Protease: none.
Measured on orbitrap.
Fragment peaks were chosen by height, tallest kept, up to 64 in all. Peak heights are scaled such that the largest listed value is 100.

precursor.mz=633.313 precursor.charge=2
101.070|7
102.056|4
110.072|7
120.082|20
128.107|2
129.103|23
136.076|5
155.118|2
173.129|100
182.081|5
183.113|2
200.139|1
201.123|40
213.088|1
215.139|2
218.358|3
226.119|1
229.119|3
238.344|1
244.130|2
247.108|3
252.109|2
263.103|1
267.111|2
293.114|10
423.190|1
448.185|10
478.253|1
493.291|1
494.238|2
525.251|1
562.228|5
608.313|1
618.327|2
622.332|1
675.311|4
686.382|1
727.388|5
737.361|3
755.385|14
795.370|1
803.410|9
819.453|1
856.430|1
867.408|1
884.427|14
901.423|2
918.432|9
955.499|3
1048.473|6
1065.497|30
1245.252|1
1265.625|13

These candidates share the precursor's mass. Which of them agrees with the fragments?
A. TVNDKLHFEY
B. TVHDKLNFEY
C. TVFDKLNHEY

Candidate C: TVFDKLNHEY. The b and y ion matches total 5 for A, 5 for B and 10 for C.

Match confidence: 99%
Peak assignments:
a2	173.13
b2	201.12
y8	1065.50
imm(F)	120.08
precursor	1265.63
y3	448.19
y2-H2O	293.11
y6	803.41
y7	918.43
imm(H)	110.07
y8-NH3	1048.47
y4	562.23
imm(Y)	136.08
y1	182.08
y5	675.31
imm(E)	102.06
b8	955.50
int. NH	252.11
int. HE	267.11
int. LNHE	494.24
b2-H2O	183.11
int. DK	244.13
b6-H2O	686.38
int. KLNH	493.29
int. FD	263.10
b8++	478.25